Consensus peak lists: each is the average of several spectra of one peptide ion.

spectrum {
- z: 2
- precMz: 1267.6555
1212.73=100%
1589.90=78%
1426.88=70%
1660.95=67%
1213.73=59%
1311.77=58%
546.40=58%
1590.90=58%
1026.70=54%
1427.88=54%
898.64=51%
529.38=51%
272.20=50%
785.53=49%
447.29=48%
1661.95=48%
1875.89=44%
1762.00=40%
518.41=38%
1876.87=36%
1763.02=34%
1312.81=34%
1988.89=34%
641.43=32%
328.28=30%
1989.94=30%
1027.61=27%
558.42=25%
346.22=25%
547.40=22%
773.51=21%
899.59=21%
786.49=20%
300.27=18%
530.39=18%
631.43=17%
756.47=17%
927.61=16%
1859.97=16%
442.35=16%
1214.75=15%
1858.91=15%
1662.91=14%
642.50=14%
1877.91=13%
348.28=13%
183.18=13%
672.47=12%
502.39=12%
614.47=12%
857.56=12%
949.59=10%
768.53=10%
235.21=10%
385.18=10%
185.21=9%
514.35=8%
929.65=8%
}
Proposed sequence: TPTFVLNTAYDVWQLQQSVAPR
Certainty: high
Chemical formula: C116H176N30O34; Calculated monoisotopic mass: 2533.2965 Da; Explained intensity: 84%; Bond coverage: 15 of 21; Residues the ladder does not order: T1-T3, V19-R22
Annotation: 442.35 is y4 | 529.38 is y5 | 785.53 is y7 | 898.64 is y8 | 1026.70 is y9 | 1212.73 is y10 | 1311.77 is y11 | 1426.88 is y12 | 1589.90 is y13 | 1660.95 is y14 | 1762.00 is y15 | 1875.89 is y16 | 300.27 is b3 | 447.29 is b4 | 546.40 is b5 | 773.51 is b7 | 768.53 is y7-NH3 | 1858.91 is y16-NH3 | 929.65 is y16-H2O²⁺ | 641.43 is b6-H2O | 756.47 is b7-NH3 | 857.56 is b8-NH3 | 927.61 is b9-H2O | 518.41 is a5 | 631.43 is a6 | 272.20 is a3 or y2 | 530.39 is y5+i | 547.40 is b5+i | 642.50 is b6-H2O+i | 786.49 is y7+i | 899.59 is y8+i | 1027.61 is y9+i | 1213.73 is y10+i | 1312.81 is y11+i | 1427.88 is y12+i | 1590.90 is y13+i | 1661.95 is y14+i | 1763.02 is y15+i | 1859.97 is y16-NH3+i | 1876.87 is y16+i

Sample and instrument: The biological source of the sample is Zea mays. Which fragmentation method? HCD. Expect fragment mass errors of up to 0.5 m/z.